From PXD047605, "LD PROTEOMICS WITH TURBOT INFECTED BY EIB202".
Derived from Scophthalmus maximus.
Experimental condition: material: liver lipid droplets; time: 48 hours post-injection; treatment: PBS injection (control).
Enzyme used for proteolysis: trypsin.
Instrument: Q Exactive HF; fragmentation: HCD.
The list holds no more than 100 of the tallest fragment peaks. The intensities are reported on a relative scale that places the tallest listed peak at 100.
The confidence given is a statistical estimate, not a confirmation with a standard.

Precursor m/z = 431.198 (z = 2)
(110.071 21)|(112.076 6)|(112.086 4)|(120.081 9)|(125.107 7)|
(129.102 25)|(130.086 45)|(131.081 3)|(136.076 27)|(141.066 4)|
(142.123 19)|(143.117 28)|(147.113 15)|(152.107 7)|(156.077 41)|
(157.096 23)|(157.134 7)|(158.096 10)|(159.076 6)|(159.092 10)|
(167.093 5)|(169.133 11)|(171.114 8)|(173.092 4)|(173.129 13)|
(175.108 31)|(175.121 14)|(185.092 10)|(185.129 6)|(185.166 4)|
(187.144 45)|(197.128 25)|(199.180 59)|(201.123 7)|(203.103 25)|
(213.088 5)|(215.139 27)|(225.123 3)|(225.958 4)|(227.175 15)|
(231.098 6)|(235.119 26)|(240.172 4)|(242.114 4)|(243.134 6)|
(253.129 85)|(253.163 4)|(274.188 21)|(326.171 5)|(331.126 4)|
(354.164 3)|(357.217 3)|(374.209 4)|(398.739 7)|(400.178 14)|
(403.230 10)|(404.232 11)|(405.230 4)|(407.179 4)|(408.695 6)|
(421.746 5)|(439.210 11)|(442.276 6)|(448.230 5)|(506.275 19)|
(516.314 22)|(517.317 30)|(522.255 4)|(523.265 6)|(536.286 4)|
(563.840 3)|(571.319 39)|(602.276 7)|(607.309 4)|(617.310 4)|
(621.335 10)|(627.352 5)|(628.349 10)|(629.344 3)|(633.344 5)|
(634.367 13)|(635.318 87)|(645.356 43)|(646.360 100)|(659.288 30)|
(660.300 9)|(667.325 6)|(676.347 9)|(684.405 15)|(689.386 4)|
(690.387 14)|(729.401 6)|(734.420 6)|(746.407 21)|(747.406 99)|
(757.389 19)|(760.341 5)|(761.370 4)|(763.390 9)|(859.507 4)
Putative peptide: TTGYWPH (high)
Elemental formula: C41H52N10O11; Theoretical neutral mass: 860.3817 Da; Intensity explained: 21%; Cleavages seen: 6 of 6; Measured neutral mass: 860.381 Da
Peak labels: imm. H at 110.071 | imm. Y at 136.076 | y1 at 156.077 | imm. W at 159.092 | a2 at 175.108 | b2-H2O at 185.092 | b2 at 203.103 | y2-H2O at 235.119 | b3-H2O at 242.114 | y2 at 253.129 | y3 at 439.210 | y4 at 602.276 | y5 at 659.288 | y6 at 760.341